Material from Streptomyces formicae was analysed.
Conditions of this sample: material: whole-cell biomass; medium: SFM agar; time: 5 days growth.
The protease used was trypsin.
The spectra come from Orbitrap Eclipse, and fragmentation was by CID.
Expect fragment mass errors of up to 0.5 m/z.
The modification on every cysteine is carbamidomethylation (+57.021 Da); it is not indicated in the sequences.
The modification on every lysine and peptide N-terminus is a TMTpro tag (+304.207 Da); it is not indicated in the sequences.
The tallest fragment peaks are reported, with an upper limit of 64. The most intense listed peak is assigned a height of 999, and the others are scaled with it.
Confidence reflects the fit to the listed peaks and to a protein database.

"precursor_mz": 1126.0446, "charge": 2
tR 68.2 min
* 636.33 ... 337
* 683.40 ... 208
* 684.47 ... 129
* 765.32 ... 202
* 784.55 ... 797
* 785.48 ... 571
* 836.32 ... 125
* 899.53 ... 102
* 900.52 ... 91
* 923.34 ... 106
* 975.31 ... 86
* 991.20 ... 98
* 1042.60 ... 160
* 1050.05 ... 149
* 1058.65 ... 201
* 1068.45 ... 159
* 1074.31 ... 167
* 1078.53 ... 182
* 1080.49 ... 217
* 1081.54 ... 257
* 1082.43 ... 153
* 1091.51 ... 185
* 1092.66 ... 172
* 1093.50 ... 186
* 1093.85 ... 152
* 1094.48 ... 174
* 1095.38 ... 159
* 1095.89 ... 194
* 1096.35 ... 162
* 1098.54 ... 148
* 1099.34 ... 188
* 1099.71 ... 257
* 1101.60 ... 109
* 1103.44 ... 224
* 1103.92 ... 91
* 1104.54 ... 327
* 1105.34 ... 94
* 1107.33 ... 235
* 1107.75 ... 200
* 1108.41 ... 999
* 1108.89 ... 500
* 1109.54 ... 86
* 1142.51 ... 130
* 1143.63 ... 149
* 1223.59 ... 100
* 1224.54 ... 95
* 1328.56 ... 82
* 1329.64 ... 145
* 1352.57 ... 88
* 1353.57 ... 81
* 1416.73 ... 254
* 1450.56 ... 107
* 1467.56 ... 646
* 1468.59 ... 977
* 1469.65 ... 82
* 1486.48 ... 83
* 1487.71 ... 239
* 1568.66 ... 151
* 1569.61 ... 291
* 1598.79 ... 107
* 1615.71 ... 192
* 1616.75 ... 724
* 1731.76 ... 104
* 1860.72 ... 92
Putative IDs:
#1 SEDEASWNEDTPQAVLR - 0.99
Mods: only the fixed ones | Molecular formula: C89[13C]7H148N24[15N]2O36 | Calculated monoisotopic mass: 2250.0725 Da | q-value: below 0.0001 | Protein's organism: Streptomyces formicae | Measured neutral mass: 2250.075 Da | Residues the ladder does not order: S1-D3, P12-R17
Peak annotations: y6 at 683.40 | y7 at 784.55 | y8 at 899.53 | y10 at 1142.51 | y11 at 1328.56 | y14 at 1615.71 | b3 at 636.33 | b4 at 765.32 | b5 at 836.32 | b6 at 923.34 | b8 at 1223.59 | b9 at 1352.57 | b10 at 1467.56 | b11 at 1568.66 | b7-H2O at 1091.51 | b10-NH3 at 1450.56 | a7 at 1081.54 | b8 isotope at 1224.54 | b9 isotope at 1353.57